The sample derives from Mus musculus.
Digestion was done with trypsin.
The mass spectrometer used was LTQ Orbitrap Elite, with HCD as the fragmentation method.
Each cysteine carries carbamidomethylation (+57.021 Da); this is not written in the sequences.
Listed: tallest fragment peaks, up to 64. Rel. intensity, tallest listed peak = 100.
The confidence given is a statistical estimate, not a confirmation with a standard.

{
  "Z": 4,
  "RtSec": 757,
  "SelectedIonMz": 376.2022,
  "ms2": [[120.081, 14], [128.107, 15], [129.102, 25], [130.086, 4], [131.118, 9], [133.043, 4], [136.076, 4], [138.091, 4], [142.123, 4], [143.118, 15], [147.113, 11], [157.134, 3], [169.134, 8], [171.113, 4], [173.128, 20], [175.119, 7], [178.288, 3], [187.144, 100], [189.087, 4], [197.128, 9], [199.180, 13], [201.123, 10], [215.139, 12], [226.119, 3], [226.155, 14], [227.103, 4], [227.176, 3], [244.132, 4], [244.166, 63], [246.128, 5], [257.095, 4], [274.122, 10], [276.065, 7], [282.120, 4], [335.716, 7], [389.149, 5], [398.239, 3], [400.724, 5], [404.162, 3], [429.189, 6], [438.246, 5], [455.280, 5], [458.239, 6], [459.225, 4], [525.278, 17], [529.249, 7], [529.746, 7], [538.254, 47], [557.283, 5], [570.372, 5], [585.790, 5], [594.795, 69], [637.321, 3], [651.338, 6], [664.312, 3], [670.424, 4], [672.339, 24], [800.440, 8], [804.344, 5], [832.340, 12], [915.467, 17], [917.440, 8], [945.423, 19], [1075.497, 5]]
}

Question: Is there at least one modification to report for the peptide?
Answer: None.

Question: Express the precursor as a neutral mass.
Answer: Applying (m/z − 1.00728) × 4 yields 1500.780 Da.

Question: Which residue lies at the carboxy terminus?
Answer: K, lysine.

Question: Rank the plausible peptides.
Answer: VTILCDKFSGHPK
ID confidence: 0.99

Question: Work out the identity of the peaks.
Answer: 120.081 -> immonium F, 129.102 -> y1-H2O, 130.086 -> y1-NH3, 133.043 -> immonium C(cam), 147.113 -> y1, 173.128 -> a2, 187.144 -> internal TI-CO, 197.128 -> internal TI-H2O, 199.180 -> internal IL-CO, 201.123 -> b2, 215.139 -> internal TI, 226.155 -> y2-H2O, 227.176 -> internal IL, 244.132 -> internal DK, 244.166 -> y2, 246.128 -> internal LC-CO, 274.122 -> internal LC, 276.065 -> internal CD, 282.120 -> internal SGH, 389.149 -> internal LCD, 400.724 -> y7^2, 404.162 -> internal CDK, 429.189 -> internal FSGH, 438.246 -> y4, 458.239 -> y8^2, 525.278 -> y5, 529.249 -> y9-H2O^2, 529.746 -> y9-NH3^2, 538.254 -> y9^2, 585.790 -> y10-H2O^2, 594.795 -> y10^2, 651.338 -> y11^2, 800.440 -> y7, 915.467 -> y8, 1075.497 -> y9

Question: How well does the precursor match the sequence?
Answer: The m/z should be 376.2012 in theory, so the error is +2.5 ppm.

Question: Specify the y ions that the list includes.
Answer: y1, y2, y4, y5, y7, y8, y9, y10 and y11.

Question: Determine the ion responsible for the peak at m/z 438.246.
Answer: m/z 438.246 is labelled y4, which refers to the last 4 residues (GHPK), charge 1+.

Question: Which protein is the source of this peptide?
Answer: Polyadenylate-binding protein 2 (Pabpn1, Q8CCS6), residues 197 to 209 (shared; other genes: 2).